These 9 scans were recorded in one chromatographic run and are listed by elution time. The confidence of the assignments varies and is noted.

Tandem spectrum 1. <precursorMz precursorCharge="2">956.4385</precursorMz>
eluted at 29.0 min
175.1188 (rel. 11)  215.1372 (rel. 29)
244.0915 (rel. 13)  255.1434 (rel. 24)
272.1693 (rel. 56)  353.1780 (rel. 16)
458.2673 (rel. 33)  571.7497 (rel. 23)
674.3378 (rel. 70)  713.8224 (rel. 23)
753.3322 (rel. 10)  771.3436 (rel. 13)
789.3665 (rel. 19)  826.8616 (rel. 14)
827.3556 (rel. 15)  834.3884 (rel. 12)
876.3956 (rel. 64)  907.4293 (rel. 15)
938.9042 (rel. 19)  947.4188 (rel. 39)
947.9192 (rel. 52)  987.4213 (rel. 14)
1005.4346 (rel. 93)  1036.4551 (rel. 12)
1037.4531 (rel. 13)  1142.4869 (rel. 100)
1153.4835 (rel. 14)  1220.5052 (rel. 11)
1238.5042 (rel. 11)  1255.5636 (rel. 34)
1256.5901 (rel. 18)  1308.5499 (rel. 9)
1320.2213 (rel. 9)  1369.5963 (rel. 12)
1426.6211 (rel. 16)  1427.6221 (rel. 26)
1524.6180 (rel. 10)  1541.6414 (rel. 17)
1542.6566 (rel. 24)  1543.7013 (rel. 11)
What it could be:
#1 EIQN(deam)GNLHESDSESVPR (confidence 0.98)
Explained intensity: 83%
Order not fixed by the main ion series: E1-Q3, G5-N6, S12-E13, S14-V15
Peak labels:
175.12	y_1
272.17	y_2
458.27	y_4
674.34	y_6
789.37	y_7
876.40	y_8
1005.43	y_9
1142.49	y_10
571.75	y_10++
1255.56	y_11
1426.62	y_13
713.82	y_13++
771.34	y_14++
907.43	b_8
1036.46	b_9
1238.50	b_11
255.14	y_2-NH3
987.42	y_9-H2O
826.86	y_15-NH3++
353.18	b_3-H2O
753.33	b_7-NH3
1220.51	b_11-H2O
215.14	a_2
947.42	precursor-H2O++
947.92	precursor-NH3++
244.09	int QN(deam)
1037.45	b_9 isotope
1427.62	y_13 isotope

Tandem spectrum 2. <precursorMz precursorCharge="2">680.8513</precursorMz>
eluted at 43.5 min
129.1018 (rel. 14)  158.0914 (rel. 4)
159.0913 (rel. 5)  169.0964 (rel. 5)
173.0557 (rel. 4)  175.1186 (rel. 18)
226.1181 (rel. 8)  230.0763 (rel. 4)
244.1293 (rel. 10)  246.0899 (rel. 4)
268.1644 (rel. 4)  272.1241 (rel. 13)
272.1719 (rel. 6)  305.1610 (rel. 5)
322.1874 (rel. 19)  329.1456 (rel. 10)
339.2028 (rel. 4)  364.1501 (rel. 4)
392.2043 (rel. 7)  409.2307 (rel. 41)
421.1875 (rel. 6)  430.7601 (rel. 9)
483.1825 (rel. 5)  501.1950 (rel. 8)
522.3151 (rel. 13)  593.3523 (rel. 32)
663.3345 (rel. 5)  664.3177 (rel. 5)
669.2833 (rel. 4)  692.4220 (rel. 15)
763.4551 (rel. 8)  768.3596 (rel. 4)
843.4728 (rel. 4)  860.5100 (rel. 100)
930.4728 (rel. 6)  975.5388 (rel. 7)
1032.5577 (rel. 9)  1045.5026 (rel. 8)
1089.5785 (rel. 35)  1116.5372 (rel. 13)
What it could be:
#1 DGVGGDPAVALPHR (confidence 0.99)
Explained intensity: 77%
Order not fixed by the main ion series: D1-G2, P12-H13
Peak labels:
175.12	y_1
409.23	y_3
522.32	y_4
593.35	y_5
692.42	y_6
763.46	y_7
860.51	y_8
430.76	y_8++
975.54	y_9
1032.56	y_10
1089.58	y_11
173.06	b_2
272.12	b_3
329.15	b_4
501.20	b_6
669.28	b_8
768.36	b_9
158.09	y_1-NH3
392.20	y_3-NH3
483.18	b_6-H2O
244.13	a_3
169.10	int PA
230.08	int GGD
268.16	int PAV
339.20	int PAVA

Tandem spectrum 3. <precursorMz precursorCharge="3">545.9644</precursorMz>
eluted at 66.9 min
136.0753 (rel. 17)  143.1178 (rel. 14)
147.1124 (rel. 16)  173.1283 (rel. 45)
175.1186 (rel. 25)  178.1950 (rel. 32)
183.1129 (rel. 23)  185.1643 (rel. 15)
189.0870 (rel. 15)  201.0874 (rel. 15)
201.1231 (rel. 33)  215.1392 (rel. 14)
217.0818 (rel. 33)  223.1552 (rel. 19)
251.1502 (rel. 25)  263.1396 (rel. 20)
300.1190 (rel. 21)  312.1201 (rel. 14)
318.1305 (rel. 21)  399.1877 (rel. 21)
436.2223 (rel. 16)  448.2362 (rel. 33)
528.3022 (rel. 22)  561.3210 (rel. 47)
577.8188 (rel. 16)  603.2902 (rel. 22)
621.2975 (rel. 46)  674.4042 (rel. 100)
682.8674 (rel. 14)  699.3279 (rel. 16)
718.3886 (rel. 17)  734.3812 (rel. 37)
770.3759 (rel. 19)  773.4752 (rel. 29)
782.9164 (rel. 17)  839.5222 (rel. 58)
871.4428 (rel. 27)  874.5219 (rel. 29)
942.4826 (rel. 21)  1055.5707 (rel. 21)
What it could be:
#1 VTAE(-h2o)VVLAHLGGGSTSR (confidence 0.85)
#2 anything else (confidence 0.15)
Explained intensity: 35%
Order not fixed by the main ion series: V1-T2, E4-V5, G11-S16
Peak labels:
175.12	y_1
621.30	y_7
734.38	y_8
871.44	y_9
436.22	y_9++
942.48	y_10
1055.57	y_11
577.82	y_12++
682.87	y_14++
718.39	y_15++
201.12	b_2
603.29	y_7-H2O
183.11	b_2-H2O
173.13	a_2

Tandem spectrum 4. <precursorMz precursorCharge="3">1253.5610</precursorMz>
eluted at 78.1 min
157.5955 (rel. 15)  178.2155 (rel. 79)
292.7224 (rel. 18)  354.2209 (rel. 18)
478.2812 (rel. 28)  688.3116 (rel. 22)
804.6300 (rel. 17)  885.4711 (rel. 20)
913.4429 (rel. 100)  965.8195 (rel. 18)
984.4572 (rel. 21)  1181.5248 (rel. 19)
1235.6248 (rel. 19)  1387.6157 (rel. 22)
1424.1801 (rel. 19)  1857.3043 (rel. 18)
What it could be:
#1 DSNPEDSGEGKKESLESEAELEGLQDAPAGPQVSEE with an M+1 precursor (confidence 0.60)
#2 anything else (confidence 0.40)
Peak labels:
688.31	y_6
913.44	y_9
984.46	y_10
1387.62	b_26++

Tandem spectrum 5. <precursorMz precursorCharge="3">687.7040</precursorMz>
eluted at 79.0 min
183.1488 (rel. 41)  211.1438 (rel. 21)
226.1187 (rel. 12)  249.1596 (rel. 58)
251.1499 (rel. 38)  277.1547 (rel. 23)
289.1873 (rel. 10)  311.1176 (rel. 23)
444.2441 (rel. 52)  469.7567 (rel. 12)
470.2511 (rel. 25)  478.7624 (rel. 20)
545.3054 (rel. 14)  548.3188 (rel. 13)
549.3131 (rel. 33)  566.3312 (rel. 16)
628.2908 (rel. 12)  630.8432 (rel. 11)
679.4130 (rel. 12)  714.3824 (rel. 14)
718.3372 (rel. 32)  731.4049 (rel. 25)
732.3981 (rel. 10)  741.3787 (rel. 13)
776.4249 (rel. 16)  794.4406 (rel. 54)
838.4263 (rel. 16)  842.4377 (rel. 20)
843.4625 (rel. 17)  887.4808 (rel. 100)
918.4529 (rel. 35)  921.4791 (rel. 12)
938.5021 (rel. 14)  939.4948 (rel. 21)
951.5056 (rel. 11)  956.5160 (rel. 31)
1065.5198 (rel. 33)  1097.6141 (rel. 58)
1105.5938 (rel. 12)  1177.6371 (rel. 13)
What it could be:
#1 LHTTLLDITD(-h2o)PQSVQQAAK (confidence 0.20)
#2 LHTTLLDIT(-h2o)DPQSVQQAAK (confidence 0.15)
#3 anything else (confidence 0.65)
Same sequence; the site is what is uncertain.
Peak labels under the best match:
289.19	y_3
545.31	y_5
731.40	y_7
956.52	y_9
478.76	y_9++
251.15	b_2
566.33	b_5
679.41	b_6
794.44	b_7
1105.59	b_10
714.38	y_7-NH3
842.44	y_8-NH3
938.50	y_9-H2O
939.49	y_9-NH3
469.76	y_9-H2O++
470.25	y_9-NH3++
548.32	b_5-H2O
776.42	b_7-H2O

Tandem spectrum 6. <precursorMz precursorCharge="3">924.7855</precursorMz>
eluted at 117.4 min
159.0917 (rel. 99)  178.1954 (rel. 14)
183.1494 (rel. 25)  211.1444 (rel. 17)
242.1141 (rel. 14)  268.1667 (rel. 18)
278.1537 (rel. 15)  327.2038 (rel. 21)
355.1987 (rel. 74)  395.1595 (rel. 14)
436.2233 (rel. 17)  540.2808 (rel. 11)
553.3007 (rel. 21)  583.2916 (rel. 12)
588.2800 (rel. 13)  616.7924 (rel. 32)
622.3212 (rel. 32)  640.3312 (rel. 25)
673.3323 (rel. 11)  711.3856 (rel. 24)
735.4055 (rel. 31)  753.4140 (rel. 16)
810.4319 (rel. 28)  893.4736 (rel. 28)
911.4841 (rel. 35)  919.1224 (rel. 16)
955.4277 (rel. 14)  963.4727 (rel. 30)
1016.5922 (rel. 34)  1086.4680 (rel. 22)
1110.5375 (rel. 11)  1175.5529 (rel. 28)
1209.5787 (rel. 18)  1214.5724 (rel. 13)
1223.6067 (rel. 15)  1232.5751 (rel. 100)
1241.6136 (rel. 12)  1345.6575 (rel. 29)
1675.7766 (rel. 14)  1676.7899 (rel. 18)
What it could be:
#1 RHEMPPHIYAIADTAYRSMLQDR with an M+1 precursor (confidence 0.30)
#2 anything else (confidence 0.70)
Peak labels:
1232.58	b_10
616.79	b_10++
1345.66	b_11
673.33	b_11++
1214.57	b_10-H2O

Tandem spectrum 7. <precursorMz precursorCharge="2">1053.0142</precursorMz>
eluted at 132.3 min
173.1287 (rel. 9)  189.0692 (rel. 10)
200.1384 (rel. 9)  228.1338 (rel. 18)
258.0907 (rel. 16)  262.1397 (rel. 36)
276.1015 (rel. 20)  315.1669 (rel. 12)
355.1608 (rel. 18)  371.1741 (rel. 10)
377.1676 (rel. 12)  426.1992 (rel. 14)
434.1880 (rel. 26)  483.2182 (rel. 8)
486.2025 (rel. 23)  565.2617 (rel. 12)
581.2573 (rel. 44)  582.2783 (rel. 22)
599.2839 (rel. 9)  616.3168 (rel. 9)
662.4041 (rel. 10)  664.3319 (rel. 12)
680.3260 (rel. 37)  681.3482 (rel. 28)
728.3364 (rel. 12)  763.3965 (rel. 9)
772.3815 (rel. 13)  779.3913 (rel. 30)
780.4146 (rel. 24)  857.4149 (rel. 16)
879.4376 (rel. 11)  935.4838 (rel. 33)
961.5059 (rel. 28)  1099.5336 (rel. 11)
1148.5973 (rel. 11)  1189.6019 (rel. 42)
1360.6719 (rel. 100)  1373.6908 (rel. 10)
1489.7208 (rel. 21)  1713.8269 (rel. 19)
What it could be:
#1 GMSLNLEPDNVGVVVFGN(deam)DK (confidence 0.99)
Explained intensity: 62%
Order not fixed by the main ion series: G1-M2, L4-L6, P8-D9, N10-V11, G12-V13, D19-K20
Peak labels:
262.14	y_2
377.17	y_3
434.19	y_4
581.26	y_5
680.33	y_6
779.39	y_7
935.48	y_9
1148.60	y_11
1360.67	y_13
1489.72	y_14
189.07	b_2
276.10	b_3
616.32	b_6
258.09	b_3-H2O
371.17	b_4-H2O
486.20	b_5-NH3
599.28	b_6-NH3
200.14	int LN-CO
228.13	int LN
315.17	int SLN
426.20	int PDNV
483.22	int PDNVG

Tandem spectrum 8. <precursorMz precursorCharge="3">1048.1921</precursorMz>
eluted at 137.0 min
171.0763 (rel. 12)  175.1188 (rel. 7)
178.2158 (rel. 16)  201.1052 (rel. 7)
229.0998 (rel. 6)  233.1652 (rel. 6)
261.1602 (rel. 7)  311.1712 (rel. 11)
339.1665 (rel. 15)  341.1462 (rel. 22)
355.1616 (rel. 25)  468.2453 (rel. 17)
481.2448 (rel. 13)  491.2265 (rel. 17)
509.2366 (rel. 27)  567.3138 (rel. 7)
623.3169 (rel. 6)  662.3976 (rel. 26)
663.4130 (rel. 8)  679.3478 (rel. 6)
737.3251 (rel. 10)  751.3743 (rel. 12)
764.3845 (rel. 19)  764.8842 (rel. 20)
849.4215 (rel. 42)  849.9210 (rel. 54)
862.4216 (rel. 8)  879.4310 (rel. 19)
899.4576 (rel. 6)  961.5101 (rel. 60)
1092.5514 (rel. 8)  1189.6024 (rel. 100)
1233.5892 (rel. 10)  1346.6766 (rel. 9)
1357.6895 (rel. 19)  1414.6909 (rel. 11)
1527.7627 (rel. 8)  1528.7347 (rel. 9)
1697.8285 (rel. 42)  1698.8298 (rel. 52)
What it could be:
#1 LFFSQQQPEQLVP(ox)GP(ox)GPAPMPSDFQVLR (confidence 0.40)
#2 anything else (confidence 0.60)
Peak labels:
175.12	y_1
662.40	y_5
961.51	y_8
1092.55	y_9
1189.60	y_10
1357.69	y_12
679.35	y_12++
1527.76	y_14
764.38	y_14++
1697.83	y_16
849.42	y_16++
261.16	b_2
623.32	b_5
751.37	b_6
879.43	b_7
1233.59	b_10
1346.68	b_11
233.17	a_2
171.08	int P(ox)G
201.11	int PM-CO
229.10	int PM
339.17	int P(ox)GPA
341.15	int P(ox)GP(ox)G
355.16	int QPE
468.25	int PEQL
491.23	int FSQQ
509.24	int P(ox)GP(ox)GPA
567.31	int PEQLV
764.88	y_14++ isotope
849.92	y_16++ isotope
1698.83	y_16 isotope

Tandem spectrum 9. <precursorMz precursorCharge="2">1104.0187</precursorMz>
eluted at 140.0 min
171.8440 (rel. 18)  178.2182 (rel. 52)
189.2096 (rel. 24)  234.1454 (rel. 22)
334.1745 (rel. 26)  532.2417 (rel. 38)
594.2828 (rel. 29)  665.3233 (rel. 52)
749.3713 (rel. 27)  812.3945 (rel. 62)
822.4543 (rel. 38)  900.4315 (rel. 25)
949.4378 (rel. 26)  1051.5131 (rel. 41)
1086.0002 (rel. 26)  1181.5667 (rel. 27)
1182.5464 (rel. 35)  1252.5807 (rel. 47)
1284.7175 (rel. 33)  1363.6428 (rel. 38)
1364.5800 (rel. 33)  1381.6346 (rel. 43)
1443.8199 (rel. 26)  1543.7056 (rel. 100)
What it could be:
#1 YGIESIYQAMTHFAC(cam)LSSK with an M+1 precursor (confidence 0.99)
Explained intensity: 48%
Order not fixed by the main ion series: Y1-I3, E4-I6, Y7-Q8, M10-T11, C15-S17, S18-K19
Peak labels:
234.15	y_2
594.28	y_5
665.32	y_6
812.39	y_7
949.44	y_8
1181.57	y_10
1252.58	y_11
1543.71	y_13
334.17	b_3
532.24	b_5-H2O

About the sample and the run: Organism(s): Homo sapiens. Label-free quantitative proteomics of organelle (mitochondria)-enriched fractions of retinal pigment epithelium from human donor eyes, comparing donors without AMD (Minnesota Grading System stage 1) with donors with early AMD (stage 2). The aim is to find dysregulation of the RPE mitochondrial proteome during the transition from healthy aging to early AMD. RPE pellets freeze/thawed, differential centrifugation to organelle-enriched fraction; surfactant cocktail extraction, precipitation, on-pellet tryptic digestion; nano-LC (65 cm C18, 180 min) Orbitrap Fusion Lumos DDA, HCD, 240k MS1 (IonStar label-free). The sample: material: retinal pigment epithelium, organelle-enriched fraction; clinical group: no AMD (Minnesota Grading System stage 1). Proteolysis: trypsin. Acquired on Orbitrap Fusion Lumos.